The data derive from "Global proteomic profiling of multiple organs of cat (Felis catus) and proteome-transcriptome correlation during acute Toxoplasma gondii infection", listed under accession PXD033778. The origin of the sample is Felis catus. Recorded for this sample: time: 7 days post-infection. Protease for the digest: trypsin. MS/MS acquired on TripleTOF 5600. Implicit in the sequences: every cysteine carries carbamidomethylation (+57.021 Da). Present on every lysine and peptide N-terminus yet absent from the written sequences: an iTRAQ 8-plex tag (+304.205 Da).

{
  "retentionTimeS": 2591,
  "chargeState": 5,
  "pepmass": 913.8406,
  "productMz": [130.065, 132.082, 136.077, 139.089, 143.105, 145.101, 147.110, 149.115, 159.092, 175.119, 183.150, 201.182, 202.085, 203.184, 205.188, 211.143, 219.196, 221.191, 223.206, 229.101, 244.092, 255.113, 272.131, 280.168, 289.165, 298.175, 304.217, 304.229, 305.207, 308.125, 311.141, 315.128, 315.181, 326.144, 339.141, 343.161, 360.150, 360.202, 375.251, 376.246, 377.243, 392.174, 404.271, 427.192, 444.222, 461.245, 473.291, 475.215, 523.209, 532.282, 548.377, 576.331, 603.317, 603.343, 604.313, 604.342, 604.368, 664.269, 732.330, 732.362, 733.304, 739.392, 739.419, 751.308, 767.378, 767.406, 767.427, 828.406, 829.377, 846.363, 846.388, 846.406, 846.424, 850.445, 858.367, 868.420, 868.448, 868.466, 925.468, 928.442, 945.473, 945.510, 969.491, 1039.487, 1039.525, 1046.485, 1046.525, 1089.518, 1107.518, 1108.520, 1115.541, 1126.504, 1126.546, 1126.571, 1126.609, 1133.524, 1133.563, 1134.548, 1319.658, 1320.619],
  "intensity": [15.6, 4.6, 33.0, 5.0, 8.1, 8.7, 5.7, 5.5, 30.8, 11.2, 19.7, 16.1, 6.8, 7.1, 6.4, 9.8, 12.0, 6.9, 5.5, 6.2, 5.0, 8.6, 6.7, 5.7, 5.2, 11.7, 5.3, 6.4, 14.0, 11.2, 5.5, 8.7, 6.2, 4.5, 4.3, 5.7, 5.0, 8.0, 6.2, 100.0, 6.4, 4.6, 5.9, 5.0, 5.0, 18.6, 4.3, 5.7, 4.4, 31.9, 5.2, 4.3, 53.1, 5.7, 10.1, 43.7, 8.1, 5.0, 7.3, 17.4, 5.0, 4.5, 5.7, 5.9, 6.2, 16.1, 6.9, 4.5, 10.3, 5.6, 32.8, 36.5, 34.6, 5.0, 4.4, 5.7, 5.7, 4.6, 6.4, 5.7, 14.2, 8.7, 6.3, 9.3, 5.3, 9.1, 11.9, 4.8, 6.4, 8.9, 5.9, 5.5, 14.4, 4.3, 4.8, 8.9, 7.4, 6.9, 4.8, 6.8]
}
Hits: {"APMYTGNSPISGYFVDYKEEDSGEWSTVNEAATANR": "99%"}
Modified residues: only the fixed ones
Formula: C186[13C]14H298N50[15N]2O68S
Explained intensity: 57%
Protein match: Myomesin 2 (MYOM2, A0ABI7VVK2)
Protein's organism: Felis catus
Measured neutral mass: 4564.167 Da
Fragment assignments:
| m/z | ion |
|---|---|
| 136.077 | Y immonium |
| 159.092 | W immonium |
| 175.119 | y1 |
| 183.150 | PI-28 internal |
| 211.143 | PI internal |
| 229.101 | PM internal |
| 244.092 | NE internal |
| 272.131 | y2-17 |
| 289.165 | y2 |
| 298.175 | SPI internal |
| 308.125 | SGY internal |
| 311.141 | YF internal |
| 315.128 | NEA internal |
| 343.161 | VNE internal |
| 360.150 | TGNS internal |
| 360.202 | y3 |
| 376.246 | b1 |
| 444.222 | y4-17 |
| 461.245 | y4 |
| 532.282 | y5 |
| 603.317 | y6 |
| 604.342 | b3 |
| 732.362 | y7 |
| 767.406 | b4 |
| 828.406 | y8-18 |
| 829.377 | y8-17 |
| 846.406 | y8 |
| 850.445 | b5-18 |
| 868.448 | b5 |
| 925.468 | b6 |
| 928.442 | y9-17 |
| 945.473 | y9 |
| 1039.525 | b7 |
| 1046.525 | y10 |
| 1108.520 | b8-18 |
| 1115.541 | y11-18 |
| 1126.546 | b8 |
| 1133.563 | y11 |
| 1319.658 | y12 |